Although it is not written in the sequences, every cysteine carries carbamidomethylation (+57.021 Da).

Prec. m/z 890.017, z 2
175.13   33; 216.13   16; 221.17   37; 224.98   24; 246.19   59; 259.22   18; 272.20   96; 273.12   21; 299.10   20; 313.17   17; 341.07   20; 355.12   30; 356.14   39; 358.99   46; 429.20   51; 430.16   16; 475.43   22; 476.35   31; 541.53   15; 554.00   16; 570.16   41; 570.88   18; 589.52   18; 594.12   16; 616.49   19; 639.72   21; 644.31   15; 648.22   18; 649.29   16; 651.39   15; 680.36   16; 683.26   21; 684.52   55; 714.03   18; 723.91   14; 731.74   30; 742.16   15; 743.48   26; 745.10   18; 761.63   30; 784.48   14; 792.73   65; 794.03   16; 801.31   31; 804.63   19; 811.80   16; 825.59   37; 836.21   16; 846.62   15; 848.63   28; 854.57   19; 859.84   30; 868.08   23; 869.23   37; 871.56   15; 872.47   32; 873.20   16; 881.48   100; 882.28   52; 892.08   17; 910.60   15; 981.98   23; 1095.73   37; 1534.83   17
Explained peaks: 175.13 -> y1, 684.52 -> y6, 910.60 -> y8, 1095.73 -> b10, 784.48 -> a7, 881.48 -> precursor-H2O 2+
Leading candidate: RLVTLQTGPEGKPVQR
Posterior probability: 0.90
Mods: none | Molecular formula: C77H135N25O23 | Matched intensity: 14% | Backbone bonds with an ion: 3 of 15 | Source protein: Succinate--CoA ligase [ADP-forming] subunit beta (mtkA, A0A1S1P402) | Protein positions: 80-95

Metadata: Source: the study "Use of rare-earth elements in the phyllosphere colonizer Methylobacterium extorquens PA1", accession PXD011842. Biological source: Methylorubrum extorquens PA1. Conditions of this sample: strain: PA1; material: bacterial cells. The digest was prepared with trypsin. The fragmentation method was HCD, and the measurements were made on Orbitrap Fusion. The fragment scans are low resolution (about ±0.5 m/z).